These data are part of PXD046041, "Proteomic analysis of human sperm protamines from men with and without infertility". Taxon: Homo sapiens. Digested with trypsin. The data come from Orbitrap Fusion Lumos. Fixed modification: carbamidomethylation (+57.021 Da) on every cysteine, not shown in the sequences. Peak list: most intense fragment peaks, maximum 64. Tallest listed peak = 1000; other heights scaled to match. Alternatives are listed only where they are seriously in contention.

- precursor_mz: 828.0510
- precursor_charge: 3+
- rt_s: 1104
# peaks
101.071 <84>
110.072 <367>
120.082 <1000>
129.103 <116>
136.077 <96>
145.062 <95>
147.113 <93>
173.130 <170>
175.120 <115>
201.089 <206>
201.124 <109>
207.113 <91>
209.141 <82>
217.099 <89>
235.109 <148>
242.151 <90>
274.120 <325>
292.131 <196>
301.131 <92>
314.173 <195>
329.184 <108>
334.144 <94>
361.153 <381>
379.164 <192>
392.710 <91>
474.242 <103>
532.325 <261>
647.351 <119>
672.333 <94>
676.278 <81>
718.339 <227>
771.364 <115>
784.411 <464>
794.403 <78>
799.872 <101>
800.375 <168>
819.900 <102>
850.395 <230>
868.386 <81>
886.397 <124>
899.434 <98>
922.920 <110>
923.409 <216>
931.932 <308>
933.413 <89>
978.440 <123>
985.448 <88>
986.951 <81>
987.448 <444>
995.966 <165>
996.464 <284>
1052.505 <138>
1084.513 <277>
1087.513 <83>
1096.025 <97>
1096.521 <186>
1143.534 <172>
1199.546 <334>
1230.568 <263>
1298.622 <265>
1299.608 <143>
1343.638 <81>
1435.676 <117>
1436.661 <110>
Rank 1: GSFSIQYTYHVDANDHDQSR(+14.02)K
Reliability: 85%
Elemental formula: C107H156N32O37
Precursor error: +0.1 ppm
Explained intensity: 78%
Bonds covered: 16 of 20
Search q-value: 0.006
Protein match: Semenogelin-1 (SEMG1, P04279)
Order not fixed by the main ion series: G1-S2, A13-N14, Q18-R20
Fragment annotation:
mz,ion
101.071,imm Q
110.072,imm H
120.082,imm F
129.103,y1-H2O
136.077,imm Y
145.062,b2
147.113,y1
173.130,int. SI-CO
201.124,int. SI
207.113,int. SF-CO
217.099,int. SF-H2O
235.109,int. SF
242.151,int. IQ
274.120,b3-H2O
292.131,b3
301.131,int. YH
329.184,int. SIQ
361.153,b4-H2O
379.164,b4
392.710,y6^2+
474.242,b5-H2O
532.325,y4
647.351,y5
718.339,y12^2+
784.411,y6
799.872,y13^2+
800.375,y13^2+ iso1
850.395,y14^2+
899.434,y7
922.920,y15-H2O^2+
923.409,y15-NH3^2+
931.932,y15^2+
986.951,y16-H2O^2+
987.448,y16-NH3^2+
995.966,y16^2+
996.464,y8-NH3
1052.505,y17^2+
1084.513,y9
1087.513,y18-NH3^2+
1096.025,y18^2+
1096.521,y18^2+ iso1
1199.546,y10
1298.622,y11
1435.676,y12